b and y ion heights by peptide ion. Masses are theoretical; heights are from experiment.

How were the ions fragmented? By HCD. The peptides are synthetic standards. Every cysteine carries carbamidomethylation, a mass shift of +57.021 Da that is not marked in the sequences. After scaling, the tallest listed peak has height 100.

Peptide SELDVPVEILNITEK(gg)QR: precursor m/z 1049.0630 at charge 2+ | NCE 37
```text
175.119 ... 7 [y1];
217.082 ... 61 [b2];
303.178 ... 3 [y2];
330.166 ... 13 [b3];
445.193 ... 38 [b4];
544.261 ... 3 [b5];
545.315 ... 13 [y3];
641.314 ... 2 [b6];
674.358 ... 6 [y4];
775.406 ... 22 [y5];
888.490 ... 14 [y6];
1002.533 ... 33 [y7];
1115.617 ... 34 [y8];
1228.701 ... 21 [y9];
1357.743 ... 20 [y10];
1456.812 ... 9 [y11];
1553.865 ... 100 [y12];
1652.933 ... 3 [y13];
1767.960 ... 2 [y14]
```

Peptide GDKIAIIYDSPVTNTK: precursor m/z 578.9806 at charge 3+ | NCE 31
```text
147.113 ... 3 [y1];
173.056 ... 1 [b2];
248.160 ... 7 [y2];
301.151 ... 6 [b3];
330.190 ... 73 [y6²⁺];
362.203 ... 13 [y3];
373.706 ... 12 [y7²⁺];
414.235 ... 18 [b4];
463.251 ... 42 [y4];
485.272 ... 35 [b5];
562.320 ... 26 [y5];
598.356 ... 100 [b6];
659.372 ... 100 [y6];
711.440 ... 74 [b7];
746.404 ... 54 [y7];
861.431 ... 62 [y8];
874.503 ... 5 [b8];
989.530 ... 9 [b9];
1024.495 ... 29 [y9];
1076.562 ... 2 [b10]
```

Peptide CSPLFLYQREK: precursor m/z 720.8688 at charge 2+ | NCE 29
```text
147.113 ... 7 [y1];
248.070 ... 24 [b2];
345.123 ... 9 [b3];
432.257 ... 5 [y3];
458.207 ... 10 [b4];
492.269 ... 5 [y7²⁺];
548.811 ... 2 [y8²⁺];
560.315 ... 12 [y4];
597.338 ... 100 [y9²⁺];
605.275 ... 7 [b5];
640.854 ... 9 [y10²⁺];
718.359 ... 2 [b6];
723.378 ... 33 [y5];
836.462 ... 38 [y6];
983.531 ... 47 [y7];
1096.615 ... 9 [y8];
1193.668 ... 41 [y9]
```

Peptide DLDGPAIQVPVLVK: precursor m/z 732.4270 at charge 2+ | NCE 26
```text
147.113 ... 16 [y1];
229.118 ... 23 [b2];
246.181 ... 11 [y2];
344.145 ... 12 [b3];
359.265 ... 9 [y3];
401.167 ... 12 [b4];
448.302 ... 1 [y8²⁺];
498.219 ... 3 [b5];
532.347 ... 71 [y10²⁺];
555.386 ... 65 [y5];
560.858 ... 44 [y11²⁺];
569.257 ... 19 [b6];
618.372 ... 16 [y12²⁺];
654.455 ... 36 [y6];
674.914 ... 3 [y13²⁺];
682.341 ... 27 [b7];
782.513 ... 100 [y7];
810.399 ... 9 [b8];
895.598 ... 36 [y8];
909.468 ... 19 [b9];
966.635 ... 14 [y9];
1063.687 ... 38 [y10];
1105.589 ... 2 [b11];
1120.709 ... 23 [y11];
1218.673 ... 5 [b12];
1235.736 ... 22 [y12];
1317.741 ... 6 [b13]
```

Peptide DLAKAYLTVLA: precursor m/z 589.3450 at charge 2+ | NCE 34
```text
203.139 ... 100 [y2];
229.118 ... 16 [b2];
300.155 ... 9 [b3];
302.207 ... 3 [y3];
388.221 ... 1 [b7²⁺];
428.250 ... 6 [b4];
438.745 ... 8 [b8²⁺];
499.287 ... 13 [b5];
662.351 ... 24 [b6];
775.435 ... 28 [b7];
876.483 ... 55 [b8];
975.551 ... 41 [b9]
```

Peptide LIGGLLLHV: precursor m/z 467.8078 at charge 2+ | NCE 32
```text
227.175 ... 21 [b2];
255.145 ... 82 [y2];
284.197 ... 3 [b3];
341.218 ... 22 [b4];
368.229 ... 23 [y3];
411.266 ... 2 [y8²⁺];
454.302 ... 11 [b5];
481.313 ... 7 [y4];
594.397 ... 3 [y5];
651.419 ... 6 [y6];
708.440 ... 100 [y7];
821.524 ... 13 [y8]
```

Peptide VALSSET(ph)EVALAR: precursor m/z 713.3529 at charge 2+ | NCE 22
```text
171.113 ... 34 [b2];
175.119 ... 21 [y1];
246.156 ... 39 [y2];
284.197 ... 31 [b3];
359.240 ... 26 [y3];
371.229 ... 15 [b4];
430.277 ... 57 [y4];
458.261 ... 6 [b5];
529.346 ... 19 [y5];
571.758 ... 19 [y10²⁺];
587.304 ... 9 [b6];
628.300 ... 100 [y11²⁺];
658.388 ... 11 [y6];
663.819 ... 22 [y12²⁺];
839.402 ... 12 [y7];
897.360 ... 6 [b8];
968.445 ... 16 [y8];
996.429 ... 18 [b9];
1055.477 ... 41 [y9];
1067.466 ... 16 [b10];
1142.509 ... 76 [y10];
1180.550 ... 17 [b11];
1251.587 ... 7 [b12];
1255.593 ... 11 [y11]
```

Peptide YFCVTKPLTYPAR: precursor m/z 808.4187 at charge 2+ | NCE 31
```text
175.119 ... 5 [y1];
311.139 ... 14 [b2];
343.209 ... 8 [y3];
471.170 ... 36 [b3];
473.279 ... 2 [y8²⁺];
506.272 ... 5 [y4];
523.803 ... 1 [y9²⁺];
570.238 ... 4 [b4];
573.338 ... 2 [y10²⁺];
607.320 ... 5 [y5];
653.353 ... 25 [y11²⁺];
671.286 ... 5 [b5];
720.404 ... 2 [y6];
726.887 ... 11 [y12²⁺];
817.457 ... 100 [y7];
945.552 ... 21 [y8];
1046.599 ... 44 [y9];
1145.668 ... 16 [y10];
1305.698 ... 14 [y11]
```

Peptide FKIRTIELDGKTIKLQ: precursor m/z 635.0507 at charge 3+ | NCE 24
```text
147.076 ... 50 [y1];
394.255 ... 75 [y7²⁺];
602.387 ... 25 [y5];
629.374 ... 100 [y11²⁺];
651.382 ... 25 [b11²⁺];
879.038 ... 25 [b15²⁺]
```

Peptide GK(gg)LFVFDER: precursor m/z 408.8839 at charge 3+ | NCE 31
```text
175.119 ... 17 [y1];
283.632 ... 6 [y4²⁺];
300.167 ... 12 [b2];
304.162 ... 100 [y2];
413.251 ... 23 [b3];
419.188 ... 37 [y3];
560.319 ... 18 [b4];
566.257 ... 67 [y4];
659.388 ... 5 [b5];
665.325 ... 33 [y5];
812.394 ... 7 [y6];
925.478 ... 2 [y7]
```

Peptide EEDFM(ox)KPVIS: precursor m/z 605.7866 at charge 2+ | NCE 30
```text
106.050 ... 54 [y1];
219.134 ... 100 [y2];
259.092 ... 63 [b2];
374.119 ... 13 [b3];
415.255 ... 34 [y4];
419.231 ... 7 [y7²⁺];
447.189 ... 5 [b7²⁺];
496.723 ... 12 [b8²⁺];
521.188 ... 10 [b4];
543.350 ... 55 [y5];
668.223 ... 12 [b5];
690.385 ... 44 [y6];
796.318 ... 9 [b6];
837.454 ... 17 [y7];
952.481 ... 39 [y8];
992.439 ... 50 [b8]
```

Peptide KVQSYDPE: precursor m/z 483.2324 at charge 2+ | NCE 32
```text
148.060 ... 6 [y1];
245.113 ... 100 [y2];
356.229 ... 10 [b3];
360.140 ... 5 [y3];
443.261 ... 6 [b4];
606.325 ... 8 [b5];
721.352 ... 58 [b6]
```

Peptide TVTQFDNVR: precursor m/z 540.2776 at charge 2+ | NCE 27
```text
175.119 ... 3 [y1];
201.123 ... 38 [b2];
274.187 ... 2 [y2];
302.171 ... 6 [b3];
388.230 ... 7 [y3];
389.696 ... 3 [y6²⁺];
430.230 ... 1 [b4];
440.220 ... 22 [y7²⁺];
503.257 ... 14 [y4];
650.326 ... 58 [y5];
778.384 ... 24 [y6];
879.432 ... 100 [y7]
```

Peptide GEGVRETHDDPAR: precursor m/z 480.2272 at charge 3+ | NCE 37
```text
175.119 ... 23 [y1];
187.071 ... 7 [b2];
244.093 ... 2 [b3];
246.156 ... 2 [y2];
343.209 ... 100 [y3];
355.664 ... 9 [y6²⁺];
406.188 ... 2 [y7²⁺];
433.709 ... 4 [b8²⁺];
458.236 ... 10 [y4];
491.223 ... 3 [b9²⁺];
499.262 ... 2 [b5];
548.736 ... 9 [b10²⁺];
573.263 ... 22 [y5];
626.805 ... 12 [y11²⁺];
628.305 ... 7 [b6];
710.322 ... 3 [y6];
729.353 ... 9 [b7]
```